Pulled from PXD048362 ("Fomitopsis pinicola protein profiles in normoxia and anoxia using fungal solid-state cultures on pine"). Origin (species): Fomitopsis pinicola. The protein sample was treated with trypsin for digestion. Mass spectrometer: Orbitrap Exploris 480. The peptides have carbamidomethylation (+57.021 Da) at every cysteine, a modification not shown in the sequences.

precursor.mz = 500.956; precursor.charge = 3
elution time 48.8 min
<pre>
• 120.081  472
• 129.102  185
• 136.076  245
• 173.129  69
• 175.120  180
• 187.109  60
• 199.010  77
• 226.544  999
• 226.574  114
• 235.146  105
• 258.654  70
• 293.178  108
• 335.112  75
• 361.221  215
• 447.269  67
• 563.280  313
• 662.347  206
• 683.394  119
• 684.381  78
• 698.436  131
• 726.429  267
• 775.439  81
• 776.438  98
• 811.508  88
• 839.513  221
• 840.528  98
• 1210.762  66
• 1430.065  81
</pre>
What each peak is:
563.280	y5
726.429	b6
136.076	imm(Y)
839.513	b7
361.221	y3
662.347	y6
175.120	y1
698.436	a6
235.146	a2
775.439	y7
258.654	b4²⁺
Top hit: YVRPPILVSDVSR
ID confidence: 0.70
Other possibilities: YVRPPIIVSDVSR, probability 0.30
Precursor neutral mass: 1499.846 Da